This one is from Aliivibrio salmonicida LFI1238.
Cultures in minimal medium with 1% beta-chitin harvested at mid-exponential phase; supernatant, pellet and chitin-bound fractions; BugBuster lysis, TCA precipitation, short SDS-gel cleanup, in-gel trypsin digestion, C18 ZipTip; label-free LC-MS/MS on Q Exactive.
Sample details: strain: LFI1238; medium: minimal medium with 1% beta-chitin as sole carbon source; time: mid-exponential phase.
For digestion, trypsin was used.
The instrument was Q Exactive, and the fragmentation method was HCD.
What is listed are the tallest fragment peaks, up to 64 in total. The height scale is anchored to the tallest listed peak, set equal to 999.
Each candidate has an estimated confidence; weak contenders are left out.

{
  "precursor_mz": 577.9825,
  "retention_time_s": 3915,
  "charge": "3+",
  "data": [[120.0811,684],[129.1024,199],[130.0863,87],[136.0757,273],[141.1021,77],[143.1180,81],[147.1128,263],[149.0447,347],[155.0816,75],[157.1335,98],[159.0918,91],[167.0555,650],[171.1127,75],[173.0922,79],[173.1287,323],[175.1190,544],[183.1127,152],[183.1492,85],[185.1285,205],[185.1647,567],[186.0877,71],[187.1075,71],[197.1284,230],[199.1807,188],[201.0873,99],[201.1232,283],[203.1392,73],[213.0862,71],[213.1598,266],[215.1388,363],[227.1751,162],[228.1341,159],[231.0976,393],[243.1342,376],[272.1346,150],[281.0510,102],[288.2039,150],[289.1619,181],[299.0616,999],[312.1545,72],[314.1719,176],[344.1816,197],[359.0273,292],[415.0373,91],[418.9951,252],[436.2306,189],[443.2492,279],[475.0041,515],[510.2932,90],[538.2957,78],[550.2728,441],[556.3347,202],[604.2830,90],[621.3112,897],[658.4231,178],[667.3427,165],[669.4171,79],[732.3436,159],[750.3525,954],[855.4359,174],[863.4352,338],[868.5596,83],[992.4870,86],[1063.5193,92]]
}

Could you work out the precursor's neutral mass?
Neutral mass = 3 × (m/z − 1.00728) = 1730.926 Da.

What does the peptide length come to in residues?
15 residues.

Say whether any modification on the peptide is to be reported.
Modifications to report: none.

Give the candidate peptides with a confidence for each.
IVTEILAEIEANFNR 99%

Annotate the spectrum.
175.1190 is y1+; 289.1619 is y2+; 436.2306 is y3+; 550.2728 is y4+; 621.3112 is y5+; 750.3525 is y6+; 863.4352 is y7+; 992.4870 is y8+; 1063.5193 is y9+; 213.1598 is b2+; 443.2492 is b4+; 556.3347 is b5+; 669.4171 is b6+; 272.1346 is y2-NH3+; 604.2830 is y5-NH3+; 732.3436 is y6-H2O+; 185.1647 is a2+; 314.1719 is internal LAE; 344.1816 is internal TEI; 120.0811 is imm(F)

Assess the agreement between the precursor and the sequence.
Calculated m/z 577.9807 implies an error of +3.1 ppm.

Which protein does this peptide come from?
ABC transporter, ATP-binding domain (VSAL_I2482, B6EKB2), residues 166 to 180.

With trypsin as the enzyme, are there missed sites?
None.